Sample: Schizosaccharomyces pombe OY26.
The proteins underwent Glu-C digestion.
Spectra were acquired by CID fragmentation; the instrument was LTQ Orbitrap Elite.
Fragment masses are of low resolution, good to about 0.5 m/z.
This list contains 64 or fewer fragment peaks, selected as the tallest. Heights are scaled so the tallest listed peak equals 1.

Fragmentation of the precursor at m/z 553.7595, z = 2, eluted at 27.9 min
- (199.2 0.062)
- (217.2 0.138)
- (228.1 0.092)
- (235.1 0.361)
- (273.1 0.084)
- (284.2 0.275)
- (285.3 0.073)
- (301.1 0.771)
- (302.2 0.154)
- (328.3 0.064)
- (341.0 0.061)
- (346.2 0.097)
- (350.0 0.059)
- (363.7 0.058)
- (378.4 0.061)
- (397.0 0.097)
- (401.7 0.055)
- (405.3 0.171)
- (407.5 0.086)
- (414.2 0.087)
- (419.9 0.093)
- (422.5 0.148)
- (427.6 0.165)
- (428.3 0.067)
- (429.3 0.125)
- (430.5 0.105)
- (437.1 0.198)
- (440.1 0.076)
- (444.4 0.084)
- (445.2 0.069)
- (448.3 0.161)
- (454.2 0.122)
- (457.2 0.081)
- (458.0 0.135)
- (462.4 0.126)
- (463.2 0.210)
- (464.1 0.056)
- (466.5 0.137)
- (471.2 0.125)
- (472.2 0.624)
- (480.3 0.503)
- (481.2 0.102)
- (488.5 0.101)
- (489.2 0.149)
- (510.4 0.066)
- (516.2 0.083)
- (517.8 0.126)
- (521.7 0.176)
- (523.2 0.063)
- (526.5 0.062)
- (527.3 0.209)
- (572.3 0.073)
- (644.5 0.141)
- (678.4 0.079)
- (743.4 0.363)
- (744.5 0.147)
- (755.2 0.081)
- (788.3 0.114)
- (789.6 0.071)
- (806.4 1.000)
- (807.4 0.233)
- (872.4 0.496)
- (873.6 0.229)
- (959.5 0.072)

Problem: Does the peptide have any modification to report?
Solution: No, none.

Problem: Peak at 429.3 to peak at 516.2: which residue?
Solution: The residue matching the gap of 86.9 is serine (S), residue mass 87.0.

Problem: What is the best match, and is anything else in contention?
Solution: YHKSQVESE
Reliability: 99%
Could also be: none found

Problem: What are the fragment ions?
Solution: 235.1 = y2, 273.1 = a2, 301.1 = b2, 346.2 = y3-H2O, 429.3 = b3, 445.2 = y4-H2O, 463.2 = y4, 464.1 = y4 iso1, 472.2 = y8++, 480.3 = b8++, 516.2 = b4, 678.4 = y6, 743.4 = b6, 744.5 = b6 iso1, 788.3 = y7-H2O, 806.4 = y7, 807.4 = y7 iso1, 872.4 = b7, 959.5 = b8

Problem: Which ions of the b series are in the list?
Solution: b2, b3, b4, b6, b7 and b8.